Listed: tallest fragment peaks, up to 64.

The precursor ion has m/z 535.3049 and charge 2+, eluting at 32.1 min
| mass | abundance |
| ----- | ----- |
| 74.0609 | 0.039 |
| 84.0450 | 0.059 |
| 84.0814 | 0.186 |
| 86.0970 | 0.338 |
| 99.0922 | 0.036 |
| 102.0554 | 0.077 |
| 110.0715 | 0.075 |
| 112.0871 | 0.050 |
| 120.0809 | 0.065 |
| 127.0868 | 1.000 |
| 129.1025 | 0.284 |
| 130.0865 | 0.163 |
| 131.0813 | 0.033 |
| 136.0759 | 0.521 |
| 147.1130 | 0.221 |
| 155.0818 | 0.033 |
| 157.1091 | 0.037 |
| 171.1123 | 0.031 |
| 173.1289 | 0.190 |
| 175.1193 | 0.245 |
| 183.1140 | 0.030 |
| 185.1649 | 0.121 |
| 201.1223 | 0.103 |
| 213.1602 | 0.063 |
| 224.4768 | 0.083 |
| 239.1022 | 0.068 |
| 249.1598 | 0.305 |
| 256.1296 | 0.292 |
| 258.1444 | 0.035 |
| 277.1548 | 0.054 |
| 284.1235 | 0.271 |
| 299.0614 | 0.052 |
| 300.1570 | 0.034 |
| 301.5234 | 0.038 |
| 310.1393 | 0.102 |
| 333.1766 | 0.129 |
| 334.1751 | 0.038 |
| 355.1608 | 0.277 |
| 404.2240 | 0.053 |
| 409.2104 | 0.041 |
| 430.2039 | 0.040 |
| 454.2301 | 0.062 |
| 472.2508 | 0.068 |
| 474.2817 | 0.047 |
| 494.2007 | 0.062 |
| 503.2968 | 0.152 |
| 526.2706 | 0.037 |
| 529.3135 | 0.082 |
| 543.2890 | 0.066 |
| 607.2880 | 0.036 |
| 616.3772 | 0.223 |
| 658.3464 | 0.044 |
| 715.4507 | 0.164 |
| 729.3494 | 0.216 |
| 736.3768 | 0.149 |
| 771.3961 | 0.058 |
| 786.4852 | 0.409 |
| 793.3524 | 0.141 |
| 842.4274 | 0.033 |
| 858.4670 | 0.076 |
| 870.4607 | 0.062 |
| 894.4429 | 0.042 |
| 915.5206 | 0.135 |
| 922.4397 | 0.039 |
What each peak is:
m/z 86.0970: immonium L/I
m/z 112.0871: immonium R-NH3
m/z 157.1091: y1-H2O
m/z 175.1193: y1
m/z 256.1296: a3
m/z 258.1444: AVS internal
m/z 284.1235: b3
m/z 355.1608: b4
m/z 454.2301: b5
m/z 616.3772: y6
m/z 715.4507: y7
m/z 786.4852: y8
Likeliest peptide: DPAAVSALIGR
Probability correct: 90%
PTMs: none | Calculated mass: 1068.5928 Da | Backbone bonds with an ion: 4 of 10 | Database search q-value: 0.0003 | Observed mass: 1068.595 Da | Residues the ladder does not order: D1-A3, S6-G10

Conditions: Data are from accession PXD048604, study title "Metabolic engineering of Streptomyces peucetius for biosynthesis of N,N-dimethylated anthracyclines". Species sampled: Streptomyces peucetius subsp. caesius. The protein sample was treated with trypsin for digestion. Tandem mass spectra were obtained on Q Exactive HF by means of HCD fragmentation.